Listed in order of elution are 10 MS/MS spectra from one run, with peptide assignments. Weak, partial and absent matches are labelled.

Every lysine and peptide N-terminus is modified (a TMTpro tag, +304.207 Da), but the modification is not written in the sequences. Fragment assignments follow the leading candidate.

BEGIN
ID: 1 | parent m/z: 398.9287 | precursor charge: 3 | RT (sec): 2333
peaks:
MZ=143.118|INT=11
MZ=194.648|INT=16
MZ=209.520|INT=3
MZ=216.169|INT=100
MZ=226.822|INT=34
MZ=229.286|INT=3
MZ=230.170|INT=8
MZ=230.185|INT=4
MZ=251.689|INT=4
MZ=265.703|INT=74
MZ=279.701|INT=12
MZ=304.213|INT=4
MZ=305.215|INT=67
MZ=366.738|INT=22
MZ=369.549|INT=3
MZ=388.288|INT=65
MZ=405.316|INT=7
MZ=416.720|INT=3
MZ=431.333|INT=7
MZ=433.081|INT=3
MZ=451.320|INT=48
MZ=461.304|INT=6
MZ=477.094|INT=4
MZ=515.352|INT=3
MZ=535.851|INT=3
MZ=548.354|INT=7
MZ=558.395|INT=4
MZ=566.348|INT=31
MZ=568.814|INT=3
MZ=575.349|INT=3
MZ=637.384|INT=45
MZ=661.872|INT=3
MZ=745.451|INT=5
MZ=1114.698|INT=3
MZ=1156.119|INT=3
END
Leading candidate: no confident match

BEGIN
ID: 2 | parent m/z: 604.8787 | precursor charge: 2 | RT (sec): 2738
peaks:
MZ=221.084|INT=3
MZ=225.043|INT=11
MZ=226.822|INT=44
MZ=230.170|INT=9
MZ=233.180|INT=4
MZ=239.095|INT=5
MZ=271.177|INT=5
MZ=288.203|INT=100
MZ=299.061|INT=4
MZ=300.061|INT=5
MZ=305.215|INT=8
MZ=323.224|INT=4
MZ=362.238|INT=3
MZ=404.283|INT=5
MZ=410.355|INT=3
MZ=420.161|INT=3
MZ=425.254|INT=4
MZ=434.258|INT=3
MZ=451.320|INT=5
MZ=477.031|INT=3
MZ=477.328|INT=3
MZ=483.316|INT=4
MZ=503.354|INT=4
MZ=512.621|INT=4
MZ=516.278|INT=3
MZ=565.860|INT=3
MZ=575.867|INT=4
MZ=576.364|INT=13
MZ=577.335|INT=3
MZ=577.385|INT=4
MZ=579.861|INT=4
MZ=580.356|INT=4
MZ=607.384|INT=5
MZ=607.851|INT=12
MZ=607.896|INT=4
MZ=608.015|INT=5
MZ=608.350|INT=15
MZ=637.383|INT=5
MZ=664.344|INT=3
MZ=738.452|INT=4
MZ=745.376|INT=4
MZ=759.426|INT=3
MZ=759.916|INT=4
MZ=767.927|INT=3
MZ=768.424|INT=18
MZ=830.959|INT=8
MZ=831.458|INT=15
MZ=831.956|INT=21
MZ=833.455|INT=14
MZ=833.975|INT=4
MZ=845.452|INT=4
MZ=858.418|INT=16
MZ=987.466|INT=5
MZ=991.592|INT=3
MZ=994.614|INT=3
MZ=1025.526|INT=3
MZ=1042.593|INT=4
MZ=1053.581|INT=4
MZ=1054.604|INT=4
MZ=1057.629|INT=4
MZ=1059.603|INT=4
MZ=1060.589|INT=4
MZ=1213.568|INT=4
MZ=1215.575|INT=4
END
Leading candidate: no confident match

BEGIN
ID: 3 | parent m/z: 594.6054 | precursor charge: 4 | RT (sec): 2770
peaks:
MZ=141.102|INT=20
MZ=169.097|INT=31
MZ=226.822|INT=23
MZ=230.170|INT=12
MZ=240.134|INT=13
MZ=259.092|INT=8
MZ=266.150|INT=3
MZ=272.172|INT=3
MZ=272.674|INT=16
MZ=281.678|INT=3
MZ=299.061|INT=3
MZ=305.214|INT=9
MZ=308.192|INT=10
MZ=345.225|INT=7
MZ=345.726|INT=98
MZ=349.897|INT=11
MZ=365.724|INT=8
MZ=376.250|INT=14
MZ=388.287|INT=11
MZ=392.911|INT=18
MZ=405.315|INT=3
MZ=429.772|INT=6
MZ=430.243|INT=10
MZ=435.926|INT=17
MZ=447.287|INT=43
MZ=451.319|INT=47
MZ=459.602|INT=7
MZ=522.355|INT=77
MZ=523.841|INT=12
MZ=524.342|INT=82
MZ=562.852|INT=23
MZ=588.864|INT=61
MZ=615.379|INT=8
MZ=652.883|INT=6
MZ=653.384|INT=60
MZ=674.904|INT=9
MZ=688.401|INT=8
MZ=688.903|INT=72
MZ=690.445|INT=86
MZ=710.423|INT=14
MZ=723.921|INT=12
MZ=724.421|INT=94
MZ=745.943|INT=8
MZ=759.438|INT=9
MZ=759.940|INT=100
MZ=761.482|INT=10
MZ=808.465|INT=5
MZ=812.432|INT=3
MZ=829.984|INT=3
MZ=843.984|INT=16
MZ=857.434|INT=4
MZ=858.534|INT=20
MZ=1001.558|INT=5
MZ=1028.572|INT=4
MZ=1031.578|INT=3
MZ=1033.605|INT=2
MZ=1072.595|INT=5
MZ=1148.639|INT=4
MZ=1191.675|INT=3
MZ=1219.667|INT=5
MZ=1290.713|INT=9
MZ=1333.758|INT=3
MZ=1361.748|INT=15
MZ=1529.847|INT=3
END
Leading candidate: no peptide assigned

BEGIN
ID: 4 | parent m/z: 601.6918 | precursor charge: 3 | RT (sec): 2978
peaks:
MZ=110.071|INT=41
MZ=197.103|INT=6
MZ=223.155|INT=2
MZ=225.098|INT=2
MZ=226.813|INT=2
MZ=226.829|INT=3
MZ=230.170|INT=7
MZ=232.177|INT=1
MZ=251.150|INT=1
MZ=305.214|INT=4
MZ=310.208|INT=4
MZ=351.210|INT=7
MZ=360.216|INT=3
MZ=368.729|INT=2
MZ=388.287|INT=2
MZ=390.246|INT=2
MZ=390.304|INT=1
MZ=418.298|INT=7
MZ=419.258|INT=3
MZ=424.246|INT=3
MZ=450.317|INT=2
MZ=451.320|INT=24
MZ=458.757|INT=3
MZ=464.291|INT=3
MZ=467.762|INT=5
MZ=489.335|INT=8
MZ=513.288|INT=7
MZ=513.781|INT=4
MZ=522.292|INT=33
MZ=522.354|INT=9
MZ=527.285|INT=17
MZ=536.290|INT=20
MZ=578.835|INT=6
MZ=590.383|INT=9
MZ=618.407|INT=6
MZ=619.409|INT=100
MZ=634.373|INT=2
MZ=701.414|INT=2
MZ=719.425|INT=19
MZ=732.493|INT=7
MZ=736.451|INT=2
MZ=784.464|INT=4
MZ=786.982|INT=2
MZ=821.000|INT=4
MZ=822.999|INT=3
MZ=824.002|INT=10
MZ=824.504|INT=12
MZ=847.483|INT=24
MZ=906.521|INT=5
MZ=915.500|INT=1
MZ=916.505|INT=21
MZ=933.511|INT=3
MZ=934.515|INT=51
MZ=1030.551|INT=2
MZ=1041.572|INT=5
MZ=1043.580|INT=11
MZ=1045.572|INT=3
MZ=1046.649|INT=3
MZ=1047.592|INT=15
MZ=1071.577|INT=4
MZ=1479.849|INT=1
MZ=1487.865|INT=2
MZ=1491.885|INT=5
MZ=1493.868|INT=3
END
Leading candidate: unknown

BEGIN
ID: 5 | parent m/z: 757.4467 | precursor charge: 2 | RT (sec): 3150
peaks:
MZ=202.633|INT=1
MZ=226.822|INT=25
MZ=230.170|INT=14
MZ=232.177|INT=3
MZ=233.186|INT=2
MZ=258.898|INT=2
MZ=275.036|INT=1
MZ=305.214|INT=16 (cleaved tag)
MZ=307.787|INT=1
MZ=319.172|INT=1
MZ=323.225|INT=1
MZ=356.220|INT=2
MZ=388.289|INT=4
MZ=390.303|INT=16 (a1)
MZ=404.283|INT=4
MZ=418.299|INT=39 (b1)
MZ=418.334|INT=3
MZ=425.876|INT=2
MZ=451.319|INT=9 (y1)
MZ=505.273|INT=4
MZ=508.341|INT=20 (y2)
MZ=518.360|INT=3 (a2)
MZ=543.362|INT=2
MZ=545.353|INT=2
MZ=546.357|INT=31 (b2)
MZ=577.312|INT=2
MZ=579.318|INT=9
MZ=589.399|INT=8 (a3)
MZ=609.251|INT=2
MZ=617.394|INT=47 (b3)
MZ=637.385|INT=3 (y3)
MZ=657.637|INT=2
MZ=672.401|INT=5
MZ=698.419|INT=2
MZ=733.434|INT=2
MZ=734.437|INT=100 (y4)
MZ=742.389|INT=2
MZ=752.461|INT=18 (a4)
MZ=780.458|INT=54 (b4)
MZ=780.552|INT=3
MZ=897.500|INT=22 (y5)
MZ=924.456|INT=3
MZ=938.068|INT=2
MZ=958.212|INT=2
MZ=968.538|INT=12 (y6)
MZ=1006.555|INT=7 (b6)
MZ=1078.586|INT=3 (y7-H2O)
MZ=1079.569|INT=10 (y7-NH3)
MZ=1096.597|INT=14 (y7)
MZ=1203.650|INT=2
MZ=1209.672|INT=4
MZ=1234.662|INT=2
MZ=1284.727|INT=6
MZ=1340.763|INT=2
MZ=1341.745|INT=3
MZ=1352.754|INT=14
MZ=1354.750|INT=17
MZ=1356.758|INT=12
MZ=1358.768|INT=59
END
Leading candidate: IQAYPEGK - 0.90
Bonds covered: 7 of 7

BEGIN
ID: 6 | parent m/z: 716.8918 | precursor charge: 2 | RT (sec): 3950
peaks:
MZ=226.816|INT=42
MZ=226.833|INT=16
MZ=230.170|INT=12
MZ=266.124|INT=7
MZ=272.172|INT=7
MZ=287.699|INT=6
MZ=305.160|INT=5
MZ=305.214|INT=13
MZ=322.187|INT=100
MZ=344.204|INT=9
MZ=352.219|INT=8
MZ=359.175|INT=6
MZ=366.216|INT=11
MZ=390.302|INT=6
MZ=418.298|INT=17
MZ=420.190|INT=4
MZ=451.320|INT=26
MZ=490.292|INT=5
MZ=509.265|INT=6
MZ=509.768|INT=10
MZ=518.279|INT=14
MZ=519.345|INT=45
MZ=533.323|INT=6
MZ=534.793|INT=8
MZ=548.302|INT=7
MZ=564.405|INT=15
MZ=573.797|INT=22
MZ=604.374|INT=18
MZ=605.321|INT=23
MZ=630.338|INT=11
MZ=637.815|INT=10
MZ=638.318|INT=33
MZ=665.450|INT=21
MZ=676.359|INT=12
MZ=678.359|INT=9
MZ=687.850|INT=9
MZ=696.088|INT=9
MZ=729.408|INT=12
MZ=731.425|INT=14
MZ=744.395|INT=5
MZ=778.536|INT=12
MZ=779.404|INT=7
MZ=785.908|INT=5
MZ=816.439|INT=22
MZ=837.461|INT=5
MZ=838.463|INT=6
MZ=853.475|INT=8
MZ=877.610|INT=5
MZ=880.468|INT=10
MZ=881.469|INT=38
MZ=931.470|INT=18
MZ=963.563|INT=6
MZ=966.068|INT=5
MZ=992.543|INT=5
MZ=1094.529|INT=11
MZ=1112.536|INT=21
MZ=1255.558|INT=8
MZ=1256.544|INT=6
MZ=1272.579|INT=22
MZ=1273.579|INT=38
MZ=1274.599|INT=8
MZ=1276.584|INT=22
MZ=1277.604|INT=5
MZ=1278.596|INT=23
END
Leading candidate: unknown

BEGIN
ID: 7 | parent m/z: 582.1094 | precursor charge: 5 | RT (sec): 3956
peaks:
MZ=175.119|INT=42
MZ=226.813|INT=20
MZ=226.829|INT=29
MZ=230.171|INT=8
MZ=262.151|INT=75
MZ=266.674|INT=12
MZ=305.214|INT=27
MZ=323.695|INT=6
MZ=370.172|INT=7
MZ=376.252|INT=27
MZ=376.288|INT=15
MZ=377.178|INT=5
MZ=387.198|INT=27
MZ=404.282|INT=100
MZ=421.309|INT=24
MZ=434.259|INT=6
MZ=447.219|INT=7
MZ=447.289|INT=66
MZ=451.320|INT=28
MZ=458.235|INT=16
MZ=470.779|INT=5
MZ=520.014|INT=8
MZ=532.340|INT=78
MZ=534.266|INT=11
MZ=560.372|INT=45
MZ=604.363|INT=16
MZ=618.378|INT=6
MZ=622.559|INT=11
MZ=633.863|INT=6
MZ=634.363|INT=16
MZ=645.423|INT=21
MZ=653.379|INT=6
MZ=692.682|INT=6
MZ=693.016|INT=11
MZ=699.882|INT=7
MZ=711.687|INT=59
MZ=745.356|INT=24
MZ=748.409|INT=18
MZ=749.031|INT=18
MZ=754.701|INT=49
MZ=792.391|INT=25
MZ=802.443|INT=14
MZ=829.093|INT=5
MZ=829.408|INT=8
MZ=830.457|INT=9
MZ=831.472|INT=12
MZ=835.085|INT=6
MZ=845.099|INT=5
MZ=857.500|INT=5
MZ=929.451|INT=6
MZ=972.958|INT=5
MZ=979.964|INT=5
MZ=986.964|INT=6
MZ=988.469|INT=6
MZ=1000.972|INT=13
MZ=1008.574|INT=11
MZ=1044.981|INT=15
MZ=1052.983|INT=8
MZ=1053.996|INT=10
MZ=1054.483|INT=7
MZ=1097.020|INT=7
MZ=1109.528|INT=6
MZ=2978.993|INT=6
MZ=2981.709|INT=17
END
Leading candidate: unassigned

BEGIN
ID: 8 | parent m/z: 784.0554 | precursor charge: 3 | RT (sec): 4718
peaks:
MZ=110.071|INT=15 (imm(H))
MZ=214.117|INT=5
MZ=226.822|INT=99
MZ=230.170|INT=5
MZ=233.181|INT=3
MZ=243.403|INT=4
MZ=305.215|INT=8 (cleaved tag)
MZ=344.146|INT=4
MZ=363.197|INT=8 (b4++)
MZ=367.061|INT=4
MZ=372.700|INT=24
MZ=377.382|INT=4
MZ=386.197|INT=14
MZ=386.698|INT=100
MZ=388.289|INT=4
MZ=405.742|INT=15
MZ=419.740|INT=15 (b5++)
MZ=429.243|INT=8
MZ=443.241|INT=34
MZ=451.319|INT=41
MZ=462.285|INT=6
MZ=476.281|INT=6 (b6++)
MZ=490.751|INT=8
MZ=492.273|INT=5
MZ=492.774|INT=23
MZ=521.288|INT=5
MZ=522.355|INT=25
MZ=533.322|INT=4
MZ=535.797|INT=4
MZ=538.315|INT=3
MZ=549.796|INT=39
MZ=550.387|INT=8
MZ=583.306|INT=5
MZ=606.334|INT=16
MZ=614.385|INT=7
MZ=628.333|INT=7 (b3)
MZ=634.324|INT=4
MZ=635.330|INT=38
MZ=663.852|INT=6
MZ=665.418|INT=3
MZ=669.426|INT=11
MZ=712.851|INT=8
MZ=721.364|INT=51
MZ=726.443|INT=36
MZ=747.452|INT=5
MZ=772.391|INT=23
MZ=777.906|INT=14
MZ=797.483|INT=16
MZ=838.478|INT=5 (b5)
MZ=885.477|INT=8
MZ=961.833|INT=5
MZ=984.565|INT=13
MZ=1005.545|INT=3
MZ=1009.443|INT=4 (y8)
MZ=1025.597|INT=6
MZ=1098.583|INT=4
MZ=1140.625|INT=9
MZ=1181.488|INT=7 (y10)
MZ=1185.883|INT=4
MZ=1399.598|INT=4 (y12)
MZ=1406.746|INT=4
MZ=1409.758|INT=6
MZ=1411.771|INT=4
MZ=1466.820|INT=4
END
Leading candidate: HEGPLIFAGDFNSWNGER - 0.60
Looks chimeric with: SENHIVNIDDLAGFAK [z=3] - y1 451.319, b2 521.288, y2 522.355, b3 635.330, y3 669.426, y4 726.443, b4 772.391, y5 797.483, y7 1025.597, b7 1098.583, y11 1466.820

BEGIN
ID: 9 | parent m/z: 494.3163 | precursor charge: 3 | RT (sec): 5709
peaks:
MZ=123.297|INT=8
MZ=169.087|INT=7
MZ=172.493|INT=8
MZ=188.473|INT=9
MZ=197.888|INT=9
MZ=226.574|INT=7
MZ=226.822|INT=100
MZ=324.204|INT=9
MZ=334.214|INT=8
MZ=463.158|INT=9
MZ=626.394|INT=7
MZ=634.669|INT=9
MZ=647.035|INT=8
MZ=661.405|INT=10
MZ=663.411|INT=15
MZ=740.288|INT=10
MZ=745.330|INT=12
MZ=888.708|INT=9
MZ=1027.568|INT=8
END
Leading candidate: no confident match

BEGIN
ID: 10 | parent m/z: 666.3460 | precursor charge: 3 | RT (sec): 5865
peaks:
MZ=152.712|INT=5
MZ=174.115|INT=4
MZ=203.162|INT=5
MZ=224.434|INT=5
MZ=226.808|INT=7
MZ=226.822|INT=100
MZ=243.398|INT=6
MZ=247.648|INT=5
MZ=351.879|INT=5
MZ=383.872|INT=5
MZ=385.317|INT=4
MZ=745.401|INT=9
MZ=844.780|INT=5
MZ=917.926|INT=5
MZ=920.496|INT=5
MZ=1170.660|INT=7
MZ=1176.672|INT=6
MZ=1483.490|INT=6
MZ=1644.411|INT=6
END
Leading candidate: not identified

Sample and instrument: The sample originates from Bdellovibrio bacteriovorus HD100. The sample: strain: HD100 and K-12 MG1655; material: cell pellet; genotype: wild type; medium: Ca/HEPES buffer. The peptides result from digestion with trypsin. Instrument | Orbitrap Fusion Lumos.